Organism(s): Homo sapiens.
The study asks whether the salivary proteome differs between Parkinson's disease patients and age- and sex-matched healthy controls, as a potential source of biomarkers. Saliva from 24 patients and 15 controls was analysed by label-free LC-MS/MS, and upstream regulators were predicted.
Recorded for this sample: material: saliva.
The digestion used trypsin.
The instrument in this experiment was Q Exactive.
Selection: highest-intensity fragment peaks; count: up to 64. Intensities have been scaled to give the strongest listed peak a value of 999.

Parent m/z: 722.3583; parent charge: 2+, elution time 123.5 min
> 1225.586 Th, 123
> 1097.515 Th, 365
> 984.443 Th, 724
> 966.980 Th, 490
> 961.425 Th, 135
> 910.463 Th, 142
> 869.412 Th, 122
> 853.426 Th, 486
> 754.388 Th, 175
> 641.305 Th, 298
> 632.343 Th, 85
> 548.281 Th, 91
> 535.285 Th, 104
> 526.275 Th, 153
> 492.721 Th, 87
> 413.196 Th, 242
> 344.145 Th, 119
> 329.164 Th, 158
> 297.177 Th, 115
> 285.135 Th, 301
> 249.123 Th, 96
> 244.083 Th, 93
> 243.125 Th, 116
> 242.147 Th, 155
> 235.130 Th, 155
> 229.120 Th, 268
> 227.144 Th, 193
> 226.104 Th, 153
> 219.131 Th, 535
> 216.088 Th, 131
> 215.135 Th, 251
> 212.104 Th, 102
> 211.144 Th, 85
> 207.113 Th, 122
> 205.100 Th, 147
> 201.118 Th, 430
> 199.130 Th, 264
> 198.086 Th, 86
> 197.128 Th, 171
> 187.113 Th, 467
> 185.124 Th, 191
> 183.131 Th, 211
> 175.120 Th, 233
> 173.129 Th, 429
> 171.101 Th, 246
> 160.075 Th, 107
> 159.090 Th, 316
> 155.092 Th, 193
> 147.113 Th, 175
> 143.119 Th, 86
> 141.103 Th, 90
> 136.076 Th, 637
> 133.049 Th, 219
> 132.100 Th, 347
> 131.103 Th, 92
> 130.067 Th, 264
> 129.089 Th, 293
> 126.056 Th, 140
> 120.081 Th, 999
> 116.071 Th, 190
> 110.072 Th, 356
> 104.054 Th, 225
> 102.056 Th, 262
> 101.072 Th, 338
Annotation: 132.100 is y1 +I; 219.131 is y2 +S; 285.135 is b2 +FH; 413.196 is b3 +Q; 526.275 is b4 +L; 641.305 is b5 +D; 754.388 is b6 +I; 869.412 is b7 +D; 984.443 is b8 +D; 492.721 is b8^2; 1097.515 is b9 +L; 1225.586 is b10 +Q; 344.145 is int DID; 101.072 is imm Q; 110.072 is imm H; 120.081 is imm F
Sequences that fit:
#1 FHQLDIDDLQSI, 0.99
Modified residues: none | Formula: C64H98N16O22 | Precursor mass error: -1.5 ppm | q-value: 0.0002 | Measured neutral mass: 1442.702 Da | Order not shown by the fragments: F1-H2